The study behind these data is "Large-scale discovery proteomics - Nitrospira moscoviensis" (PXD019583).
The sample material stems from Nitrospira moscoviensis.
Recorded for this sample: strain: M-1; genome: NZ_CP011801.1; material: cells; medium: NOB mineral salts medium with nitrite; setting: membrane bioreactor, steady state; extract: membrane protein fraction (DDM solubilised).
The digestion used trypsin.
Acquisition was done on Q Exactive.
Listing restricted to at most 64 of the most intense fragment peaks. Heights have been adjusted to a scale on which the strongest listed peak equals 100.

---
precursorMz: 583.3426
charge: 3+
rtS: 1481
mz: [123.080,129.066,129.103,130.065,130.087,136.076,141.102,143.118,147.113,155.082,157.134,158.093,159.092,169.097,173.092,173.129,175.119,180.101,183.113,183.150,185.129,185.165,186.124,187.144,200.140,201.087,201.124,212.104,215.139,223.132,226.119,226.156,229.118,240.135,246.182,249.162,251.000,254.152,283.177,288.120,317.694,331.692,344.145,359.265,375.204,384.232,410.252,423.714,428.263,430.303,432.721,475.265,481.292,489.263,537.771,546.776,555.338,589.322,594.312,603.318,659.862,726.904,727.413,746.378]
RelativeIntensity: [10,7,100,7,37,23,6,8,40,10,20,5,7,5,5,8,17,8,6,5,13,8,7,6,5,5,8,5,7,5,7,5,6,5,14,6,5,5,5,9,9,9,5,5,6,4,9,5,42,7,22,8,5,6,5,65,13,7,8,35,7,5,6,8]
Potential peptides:
#1 RAVTPHSDIDLIALVK | 99%
PTMs: none
Molecular formula: C78H134N22O23
Monoisotopic mass: 1746.9992 Da
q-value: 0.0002
Protein: Polymerase nucleotidyl transferase domain-containing protein (NITMOv2_1696, A0A0K2GAX1)
Observed mass: 1747.006 Da
Fragment annotation: y1 +K = 147.113, y2 +V = 246.182, y3 +L = 359.265, y4 +A = 430.303, b4 = 428.263, b6++ +PH = 331.692, b7++ +S = 375.204, b8++ +D = 432.721, b9++ +I = 489.263, b10++ +D = 546.776, b11++ +L = 603.318, b12++ +I = 659.862, y1-H2O = 129.103, y1-NH3 = 130.087, b4-H2O = 410.252, b8-H2O++ = 423.714, b10-H2O++ = 537.771, b11-H2O++ = 594.312, internal IA-CO = 157.134, internal VT-CO = 173.129, internal VT-H2O = 183.113, internal IA = 185.129, internal VT = 201.124, internal DI = 229.118, internal DID = 344.145